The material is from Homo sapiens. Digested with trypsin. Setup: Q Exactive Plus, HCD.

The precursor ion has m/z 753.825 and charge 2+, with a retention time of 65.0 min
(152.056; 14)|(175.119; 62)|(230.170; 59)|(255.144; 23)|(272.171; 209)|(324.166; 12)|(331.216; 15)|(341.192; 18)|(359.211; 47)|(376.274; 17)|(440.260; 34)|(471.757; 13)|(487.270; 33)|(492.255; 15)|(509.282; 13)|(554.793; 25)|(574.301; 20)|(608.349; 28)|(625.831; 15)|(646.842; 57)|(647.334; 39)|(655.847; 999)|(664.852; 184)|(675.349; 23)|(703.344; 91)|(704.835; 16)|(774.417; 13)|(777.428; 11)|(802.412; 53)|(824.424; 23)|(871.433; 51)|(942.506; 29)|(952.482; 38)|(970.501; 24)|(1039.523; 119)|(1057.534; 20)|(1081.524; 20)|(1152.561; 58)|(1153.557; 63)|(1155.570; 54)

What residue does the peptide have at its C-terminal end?
Arginine, written R.

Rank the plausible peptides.
(tmt)-EQSEVS(ph)VS(ph)PR - 0.99

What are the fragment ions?
ion	m/z
y1+ +R	175.119
y2+ +P	272.171
b1+ +(tmt)-E	359.211
b2+ +Q	487.270
b3+ +S	574.301
b4+ +E	703.344
b5+ +V	802.412
y2-NH3+	255.144
y3-H3PO4+	341.192
y4-H3PO4+	440.260
b6-H3PO4+	871.433
b7-H3PO4+	970.501
a1+	331.216
a4+	675.349
a5+	774.417
parent-H3PO4++	704.835
intact tag	230.170

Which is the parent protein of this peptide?
Arginine/serine-rich coiled-coil protein 2 (RSRC2, Q7L4I2), residues 25 to 34.

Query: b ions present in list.
b1, b2, b3, b4 and b5.

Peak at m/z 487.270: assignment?
The peak at m/z 487.270 is the ion b2+, which here means the first 2 residues (EQ), charge 1+.